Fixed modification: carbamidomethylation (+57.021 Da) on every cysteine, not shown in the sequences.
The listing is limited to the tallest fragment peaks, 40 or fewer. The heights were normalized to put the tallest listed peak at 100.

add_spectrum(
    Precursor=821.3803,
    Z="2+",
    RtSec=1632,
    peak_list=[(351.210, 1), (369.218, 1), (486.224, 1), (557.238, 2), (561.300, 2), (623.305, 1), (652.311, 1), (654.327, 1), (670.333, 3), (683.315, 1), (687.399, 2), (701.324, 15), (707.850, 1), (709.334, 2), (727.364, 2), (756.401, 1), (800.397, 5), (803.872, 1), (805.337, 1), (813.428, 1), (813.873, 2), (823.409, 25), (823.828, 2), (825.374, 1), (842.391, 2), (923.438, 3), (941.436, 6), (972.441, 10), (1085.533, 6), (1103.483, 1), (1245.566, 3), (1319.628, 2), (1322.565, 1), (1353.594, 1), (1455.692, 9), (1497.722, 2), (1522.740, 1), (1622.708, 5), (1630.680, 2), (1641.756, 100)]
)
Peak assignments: {"701.324": "y6+", "800.397": "y7+", "972.441": "y9+", "1085.533": "y10+", "1245.566": "y11+", "1455.692": "y13+", "557.238": "b5+", "670.333": "b6+", "941.436": "b9+", "1353.594": "b13+", "683.315": "y6-H2O+", "652.311": "b6-H2O+", "709.334": "b7-H2O+", "923.438": "b9-H2O+", "1641.756": "p+"}
Sequences that fit:
#1 EGPICLGDVPDAENR (99%)
Monoisotopic mass: 1640.7464 Da | Matched intensity: 72% | Cleavages seen: 7 of 14 | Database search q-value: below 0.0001 | Neutral mass: 1640.746 Da | Residues the ladder does not order: E1-G2, P3-I4, G7-D8, P10-E13, N14-R15

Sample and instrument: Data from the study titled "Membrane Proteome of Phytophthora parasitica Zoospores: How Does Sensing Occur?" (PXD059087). Sample from Phytophthora nicotianae. Peptides were generated by digestion with trypsin. The mass spectrometer used for acquisition was timsTOF Pro.